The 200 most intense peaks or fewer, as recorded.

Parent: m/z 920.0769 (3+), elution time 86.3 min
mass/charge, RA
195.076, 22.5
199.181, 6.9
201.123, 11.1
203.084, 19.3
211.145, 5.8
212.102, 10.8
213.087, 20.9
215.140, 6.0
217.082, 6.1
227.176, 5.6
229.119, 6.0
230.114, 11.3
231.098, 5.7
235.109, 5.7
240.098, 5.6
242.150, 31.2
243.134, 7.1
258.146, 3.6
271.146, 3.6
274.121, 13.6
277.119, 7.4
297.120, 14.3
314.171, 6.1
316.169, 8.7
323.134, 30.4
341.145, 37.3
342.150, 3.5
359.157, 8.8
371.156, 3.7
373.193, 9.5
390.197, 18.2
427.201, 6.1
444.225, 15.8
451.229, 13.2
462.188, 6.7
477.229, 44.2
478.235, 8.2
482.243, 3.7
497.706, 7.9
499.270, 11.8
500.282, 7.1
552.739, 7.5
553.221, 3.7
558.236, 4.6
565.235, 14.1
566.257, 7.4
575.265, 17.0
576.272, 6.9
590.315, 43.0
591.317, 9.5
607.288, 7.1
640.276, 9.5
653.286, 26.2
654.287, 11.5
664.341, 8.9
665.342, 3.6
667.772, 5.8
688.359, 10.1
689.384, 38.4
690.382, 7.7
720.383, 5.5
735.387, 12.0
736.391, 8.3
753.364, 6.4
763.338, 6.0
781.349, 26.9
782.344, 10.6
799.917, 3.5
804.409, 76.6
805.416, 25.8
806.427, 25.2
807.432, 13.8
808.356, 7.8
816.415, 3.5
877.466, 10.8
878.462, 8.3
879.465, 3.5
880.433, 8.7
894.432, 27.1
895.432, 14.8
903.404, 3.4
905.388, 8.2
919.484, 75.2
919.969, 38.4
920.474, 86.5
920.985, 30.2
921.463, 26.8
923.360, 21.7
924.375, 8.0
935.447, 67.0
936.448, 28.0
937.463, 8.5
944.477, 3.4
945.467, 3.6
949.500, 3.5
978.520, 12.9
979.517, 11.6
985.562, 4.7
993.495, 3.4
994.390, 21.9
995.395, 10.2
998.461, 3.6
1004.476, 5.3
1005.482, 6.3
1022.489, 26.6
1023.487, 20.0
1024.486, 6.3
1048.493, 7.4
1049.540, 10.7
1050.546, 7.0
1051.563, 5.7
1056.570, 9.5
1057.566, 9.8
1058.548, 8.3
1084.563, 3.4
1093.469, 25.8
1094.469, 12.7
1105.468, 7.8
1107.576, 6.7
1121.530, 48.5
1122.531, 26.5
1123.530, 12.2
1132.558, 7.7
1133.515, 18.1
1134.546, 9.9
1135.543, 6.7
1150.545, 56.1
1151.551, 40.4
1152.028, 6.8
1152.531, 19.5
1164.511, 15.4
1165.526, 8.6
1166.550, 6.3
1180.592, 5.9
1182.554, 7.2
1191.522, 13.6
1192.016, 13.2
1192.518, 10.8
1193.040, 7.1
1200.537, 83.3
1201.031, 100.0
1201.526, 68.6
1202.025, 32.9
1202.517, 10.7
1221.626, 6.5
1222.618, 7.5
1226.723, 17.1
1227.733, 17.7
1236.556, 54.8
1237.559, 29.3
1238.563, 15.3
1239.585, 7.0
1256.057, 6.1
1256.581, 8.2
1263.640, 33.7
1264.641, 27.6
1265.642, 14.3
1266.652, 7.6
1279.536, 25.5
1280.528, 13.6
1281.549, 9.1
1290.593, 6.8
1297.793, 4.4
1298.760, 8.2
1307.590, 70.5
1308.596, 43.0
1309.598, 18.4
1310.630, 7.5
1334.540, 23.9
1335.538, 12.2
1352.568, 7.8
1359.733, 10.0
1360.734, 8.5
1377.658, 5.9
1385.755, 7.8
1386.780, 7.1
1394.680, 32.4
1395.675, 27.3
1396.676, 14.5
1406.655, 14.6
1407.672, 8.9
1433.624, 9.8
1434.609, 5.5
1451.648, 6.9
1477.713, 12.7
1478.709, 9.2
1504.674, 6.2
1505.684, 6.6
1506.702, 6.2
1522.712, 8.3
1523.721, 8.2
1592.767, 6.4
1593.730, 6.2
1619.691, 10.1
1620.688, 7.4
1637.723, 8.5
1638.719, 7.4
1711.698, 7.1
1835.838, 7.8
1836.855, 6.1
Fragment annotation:
ion	m/z
y4	390.197
y5	477.229
y6	590.315
y7	689.384
y8	804.409
y9	935.447
y10	1121.530
y11	1236.556
y12	1307.590
y13	1406.655
y14	1477.713
y17	1835.838
y22²⁺	1152.028
y23²⁺	1200.537
b2	231.098
b3	359.157
b9²⁺	462.188
b13	1352.568
y2-H2O	258.146
y5-H2O²⁺	230.114
y12-NH3	1290.593
y23-H2O²⁺	1191.522
y24-NH3²⁺	1256.057
b2-H2O	213.087
b3-H2O	341.145
b9-H2O	905.388
b13-H2O	1334.540
b13-H2O²⁺	667.772
b14-H2O	1433.624
b14-NH3	1434.609
b15-H2O	1504.674
b16-H2O	1619.691
internal-LS	201.123
internal-SE	217.082
internal-AVA	242.150
internal-PGSE	371.156
internal-PGSEGH	565.235
b3-H2O iso1	342.150
y5 iso1	478.235
y6 iso1	591.317
y7 iso1	690.382
y8 iso1	805.416
y8 iso2	806.427
y8 iso3	807.432
y9 iso1	936.448
y10 iso1	1122.531
y10 iso2	1123.530
y23-H2O²⁺ iso1	1192.016
y23-H2O²⁺ iso2	1192.518
y23²⁺ iso1	1201.031
y23²⁺ iso2	1201.526
y23²⁺ iso3	1202.025
y11 iso1	1237.559
y11 iso2	1238.563
y12 iso1	1308.596
y12 iso2	1309.598
b13-H2O iso1	1335.538
y14 iso1	1478.709
b15-H2O iso1	1505.684
b16-H2O iso1	1620.688
y17 iso1	1836.855
Leading candidate: ETQPGSEGHGWDAVADWMDVLSGGEK
Conf.: 99%
Molecular formula: C118H172N32O43S
Calculated monoisotopic mass: 2757.1977 Da
Mass error: +4.1 ppm
Explained intensity: 44%
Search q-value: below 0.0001
From protein: ATP-binding cassette sub-family D member 3 (A0A7M7QAV7)
Residues: 560-585
Neutral mass: 2757.209 Da
Residues whose order the peaks leave open: E1-T2, G5-H9, G10-D12, G23-K26
Likely interfering peptide: AMLQMIQQLQSDFER [z=2] - b2 203.084, b3 316.169, b4 444.225, y3 451.229, y4 566.257, b5 575.265, y5 653.286, y6 781.349, b7 816.415, y7 894.432, y8 1022.489, y9 1150.545, y10 1263.640, y11 1394.680

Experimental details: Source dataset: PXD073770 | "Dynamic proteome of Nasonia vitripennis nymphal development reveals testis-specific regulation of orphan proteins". This sample is of Nasonia vitripennis origin. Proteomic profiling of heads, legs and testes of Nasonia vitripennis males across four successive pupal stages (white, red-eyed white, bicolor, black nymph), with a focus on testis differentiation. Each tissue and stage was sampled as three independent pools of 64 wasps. The proteins were cleaved with trypsin. Recorded on Q Exactive HF.